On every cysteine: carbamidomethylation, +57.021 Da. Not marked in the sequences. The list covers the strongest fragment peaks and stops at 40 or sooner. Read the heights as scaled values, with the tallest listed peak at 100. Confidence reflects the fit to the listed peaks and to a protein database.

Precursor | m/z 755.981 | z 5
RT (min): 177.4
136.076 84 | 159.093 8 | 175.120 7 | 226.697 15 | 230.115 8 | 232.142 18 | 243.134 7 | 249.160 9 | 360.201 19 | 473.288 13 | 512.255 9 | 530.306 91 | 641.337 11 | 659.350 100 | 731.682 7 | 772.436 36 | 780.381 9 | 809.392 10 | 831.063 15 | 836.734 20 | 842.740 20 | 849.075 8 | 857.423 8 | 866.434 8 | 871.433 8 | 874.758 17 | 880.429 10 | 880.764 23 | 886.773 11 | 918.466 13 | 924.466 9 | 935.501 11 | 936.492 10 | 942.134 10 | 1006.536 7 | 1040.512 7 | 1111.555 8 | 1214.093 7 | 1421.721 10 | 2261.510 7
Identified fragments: 175.120 [y1]; 232.142 [y2]; 360.201 [y3]; 473.288 [y4]; 530.306 [y5]; 659.350 [y6]; 772.436 [y7]; 935.501 [y8]; 1006.536 [y9]; 918.466 [y24^3]; 230.115 [b2]; 641.337 [y6-18]; 512.255 [b4-17]; 857.423 [b14-17^2]; 243.134 [internal LE]; 136.076 [imm(Y)]; 159.093 [imm(W)]
Match: QTWLLLHMYDSDKVPDEHFSTLLAYLEGLQGR
Certainty: 0.90
Mods: none | Calculated mass: 3774.8716 Da | Explained intensity: 64% | Backbone bonds with an ion: 11 of 31 | Neutral mass: 3774.869 Da

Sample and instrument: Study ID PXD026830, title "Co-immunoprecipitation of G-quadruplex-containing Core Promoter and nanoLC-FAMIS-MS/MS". The sample comes from Homo sapiens. The sample was digested using trypsin. The instrument was Orbitrap Exploris 480, and the fragmentation method was HCD.